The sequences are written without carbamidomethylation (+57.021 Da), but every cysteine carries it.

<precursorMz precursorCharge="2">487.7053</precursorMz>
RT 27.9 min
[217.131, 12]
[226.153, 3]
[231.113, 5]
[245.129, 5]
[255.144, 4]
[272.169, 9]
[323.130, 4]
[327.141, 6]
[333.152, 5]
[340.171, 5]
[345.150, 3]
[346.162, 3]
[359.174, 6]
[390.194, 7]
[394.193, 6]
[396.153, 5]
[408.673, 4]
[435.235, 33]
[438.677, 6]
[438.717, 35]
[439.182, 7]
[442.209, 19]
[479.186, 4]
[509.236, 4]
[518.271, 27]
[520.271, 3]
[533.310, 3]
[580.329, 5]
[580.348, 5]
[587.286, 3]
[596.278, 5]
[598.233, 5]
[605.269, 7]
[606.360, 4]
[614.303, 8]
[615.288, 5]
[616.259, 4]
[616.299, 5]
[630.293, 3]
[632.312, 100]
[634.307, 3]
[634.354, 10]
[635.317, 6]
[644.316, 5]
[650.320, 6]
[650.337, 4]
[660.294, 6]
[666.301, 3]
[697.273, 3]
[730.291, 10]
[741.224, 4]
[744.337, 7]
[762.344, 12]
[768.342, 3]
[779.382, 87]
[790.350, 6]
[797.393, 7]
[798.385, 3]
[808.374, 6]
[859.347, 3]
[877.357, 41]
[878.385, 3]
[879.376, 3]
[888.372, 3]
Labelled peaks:
y2 272.169
y3 435.235
y4 616.259
y5 730.291
y6 877.357
y6^2+ 439.182
b2 245.129
b3 359.174
y2-17 255.144
y4-98 518.271
y4-18 598.233
y5-98 632.312
y6-98 779.382
y6-18 859.347
y6-98^2+ 390.194
b4-98 442.209
b5-98 605.269
a2 217.131
prec-98^2+ 438.717
Possible identities: {"PFNT[Phospho]YPR": "99%"}
Modified residues: phosphorylation on T4; Chemical formula: C42H60N11O14P; Monoisotopic mass: 973.4059 Da; Error: -10.1 ppm; Intensity explained: 66%; Cleavages seen: 5 of 6; From protein: Serine/threonine-protein kinase PAK 4 (PAK4, O96013); Neutral mass: 973.396 Da; Residues whose order the peaks leave open: P6-R7

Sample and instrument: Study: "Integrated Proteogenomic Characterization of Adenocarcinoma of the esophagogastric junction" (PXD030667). Taxon: Homo sapiens. Cleavage enzyme: trypsin. Acquisition was done on autoflex.